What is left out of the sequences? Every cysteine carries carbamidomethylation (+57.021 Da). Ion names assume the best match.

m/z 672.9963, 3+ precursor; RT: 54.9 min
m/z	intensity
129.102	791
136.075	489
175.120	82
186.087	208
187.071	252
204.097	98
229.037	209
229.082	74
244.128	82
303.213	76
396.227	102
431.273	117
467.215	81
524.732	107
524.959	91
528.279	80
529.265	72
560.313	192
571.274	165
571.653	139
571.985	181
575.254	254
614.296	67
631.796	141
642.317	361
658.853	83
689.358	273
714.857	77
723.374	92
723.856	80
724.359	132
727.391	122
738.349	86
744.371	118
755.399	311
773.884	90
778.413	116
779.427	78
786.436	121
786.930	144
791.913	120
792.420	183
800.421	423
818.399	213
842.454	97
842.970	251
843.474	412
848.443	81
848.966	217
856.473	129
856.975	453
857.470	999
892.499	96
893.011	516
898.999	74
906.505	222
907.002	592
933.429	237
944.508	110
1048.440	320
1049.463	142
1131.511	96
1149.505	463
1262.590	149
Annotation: 175.12 (y(1) +R); 303.21 (y(2) +K); 431.27 (y(3) +Q); 560.31 (y(4) +E); 689.36 (y(5) +E); 818.40 (y(6) +E); 933.43 (y(7) +D); 467.22 (y(7)^2); 1048.44 (y(8) +D); 524.73 (y(8)^2); 1149.51 (y(9) +T); 575.25 (y(9)^2); 1262.59 (y(10) +L); 631.80 (y(10)^2); 723.86 (y(12)^2 +AI); 229.08 (b(2) +[Acetyl]-AD); 571.27 (b(5) +DKV); 642.32 (b(6) +A); 755.40 (b(7) +I); 714.86 (y(12)-H2O^2); 724.36 (y(12)^2 iso1)
Leading candidate: [Acetyl]-ADDKVAILTDDEEEQKR (confidence 99%)
Formula: C83H137N23O35
Calculated mass: 2015.9647 Da
Intensity explained: 30%
Bond coverage: 13 of 16
Protein match: Major facilitator superfamily domain-containing protein 6 (MFSD6, Q6ZSS7)
Residues the ladder does not order: A1-D2, D3-V5

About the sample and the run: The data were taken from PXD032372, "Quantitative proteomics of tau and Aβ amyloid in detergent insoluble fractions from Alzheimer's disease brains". The sample is from Homo sapiens. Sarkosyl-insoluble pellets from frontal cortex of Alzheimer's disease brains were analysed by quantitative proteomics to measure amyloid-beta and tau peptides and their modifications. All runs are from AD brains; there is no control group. Recorded for this sample: material: frontal cortex; clinical group: Alzheimer's disease. The digest was prepared with Lys-N. MS instrument: Orbitrap Eclipse | fragmentation: HCD.